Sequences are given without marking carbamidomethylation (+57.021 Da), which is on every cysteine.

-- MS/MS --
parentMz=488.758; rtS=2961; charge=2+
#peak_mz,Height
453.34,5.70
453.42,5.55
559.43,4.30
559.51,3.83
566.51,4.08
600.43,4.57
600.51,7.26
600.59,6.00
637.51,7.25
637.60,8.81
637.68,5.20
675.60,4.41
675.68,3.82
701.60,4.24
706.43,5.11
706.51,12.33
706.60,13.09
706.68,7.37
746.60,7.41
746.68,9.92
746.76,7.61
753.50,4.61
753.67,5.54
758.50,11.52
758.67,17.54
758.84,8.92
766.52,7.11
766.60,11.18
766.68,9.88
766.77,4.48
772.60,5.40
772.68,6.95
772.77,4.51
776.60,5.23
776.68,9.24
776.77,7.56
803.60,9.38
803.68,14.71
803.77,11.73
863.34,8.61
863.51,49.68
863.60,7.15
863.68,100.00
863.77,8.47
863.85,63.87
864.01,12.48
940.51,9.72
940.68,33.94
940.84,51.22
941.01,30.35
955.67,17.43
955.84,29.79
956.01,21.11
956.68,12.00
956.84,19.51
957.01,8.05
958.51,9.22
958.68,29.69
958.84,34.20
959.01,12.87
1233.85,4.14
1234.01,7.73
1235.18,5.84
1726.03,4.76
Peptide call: IPEALYDR
Match probability: 80%
Precursor neutral mass: 975.501 Da
Peak identities: y3 (453.34); y4 (566.51); y5 (637.60); y6 (766.60); y7 (863.68)

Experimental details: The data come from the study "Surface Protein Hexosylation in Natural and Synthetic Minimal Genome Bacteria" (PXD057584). Species listed for the study: Mycoplasmoides genitalium G37 and Mycoplasma mycoides subsp. capri str. GM12. Sample conditions: strain: JCVI-Syn3A; material: membrane-enriched cell fraction; genotype: synthetic minimal genome; medium: SP4 medium with 3 mg/mL maltose; time: stationary phase; extract: trypsin/Lys-C digest, C18 cleanup. Digest: trypsin. Run on LTQ Orbitrap Velos Pro. MS2 resolution: low (0.5 m/z tolerance).